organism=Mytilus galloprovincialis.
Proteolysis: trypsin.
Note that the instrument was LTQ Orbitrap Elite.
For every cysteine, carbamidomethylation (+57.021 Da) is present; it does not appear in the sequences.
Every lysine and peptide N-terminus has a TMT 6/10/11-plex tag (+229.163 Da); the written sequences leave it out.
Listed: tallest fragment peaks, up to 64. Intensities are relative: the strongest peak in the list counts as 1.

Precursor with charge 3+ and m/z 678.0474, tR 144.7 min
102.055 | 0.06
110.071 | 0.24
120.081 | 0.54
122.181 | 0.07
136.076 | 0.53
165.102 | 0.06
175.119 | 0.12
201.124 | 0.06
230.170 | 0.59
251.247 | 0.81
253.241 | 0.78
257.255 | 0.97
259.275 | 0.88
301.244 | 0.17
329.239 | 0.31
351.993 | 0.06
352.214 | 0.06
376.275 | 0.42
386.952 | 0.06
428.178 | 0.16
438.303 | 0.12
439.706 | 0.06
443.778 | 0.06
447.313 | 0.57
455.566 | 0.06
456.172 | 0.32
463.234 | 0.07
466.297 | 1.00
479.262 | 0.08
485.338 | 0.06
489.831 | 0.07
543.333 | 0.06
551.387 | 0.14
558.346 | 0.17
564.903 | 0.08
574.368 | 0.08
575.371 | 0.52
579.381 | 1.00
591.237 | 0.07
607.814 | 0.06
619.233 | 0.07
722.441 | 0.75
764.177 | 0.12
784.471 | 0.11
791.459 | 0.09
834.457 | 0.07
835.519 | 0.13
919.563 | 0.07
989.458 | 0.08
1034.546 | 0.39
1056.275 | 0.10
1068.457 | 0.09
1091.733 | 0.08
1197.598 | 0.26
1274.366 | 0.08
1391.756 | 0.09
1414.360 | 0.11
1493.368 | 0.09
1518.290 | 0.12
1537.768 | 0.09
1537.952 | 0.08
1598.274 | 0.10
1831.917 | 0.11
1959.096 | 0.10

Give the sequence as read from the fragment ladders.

The precursor at m/z 678.0474, charge 3+, has a neutral mass of 2031.120 Da.

y ladder, read from the C-terminal end, beginning with water plus a proton (19.018):
y1 376.275: +357.257 = K(+229.16)
y2 447.313: +71.038 = A
y3 575.371: +128.058 = Q
y4 722.441: +147.070 = F
y5 835.519: +113.078 = L/I
The last y ion falls 1196.61 short of MH+, which corresponds to a gap, not read here

b ladder, starting at 1.007 for a proton, read from the N-terminus:
b1 329.239: +328.232 = V with the terminal +229.16
b2 466.297: +137.058 = H
b3 579.381: +113.084 = L/I
b5 791.459: +212.078 = tentatively D + P, order unknown
b(n) 1034.546: +243.087 = tentatively D + Q, or E + N, or G + W, order unknown
b(n) 1197.598: +163.052 = Y

Reading, N- to C-terminus: VHL[212.078 Da][243.087 Da]YLFQAK (unresolved stretches are given as masses). Any L could be I.

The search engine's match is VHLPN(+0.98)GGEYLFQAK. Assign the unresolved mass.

212.078 = PN(+0.98) (calculated 212.080)
243.087 = GGE (calculated 243.086)
Whole peptide: calculated 2031.120 Da, measured 2031.120.

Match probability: 0.95
Ion assignments: imm. E (102.055), imm. H (110.071), imm. F (120.081), imm. Y (136.076), cleaved tag (230.170), a1 (301.244), b1 (329.239), y1 (376.275), a2 (438.303), y2 (447.313), internal PN(+0.98)GGE (456.172), b2 (466.297), a3 (551.387), y3-NH3 (558.346), y3 (575.371), b3 (579.381), internal PN(+0.98)GGEY (619.233), y4 (722.441), b5 (791.459), y5 (835.519), b8 (1034.546), b9 (1197.598)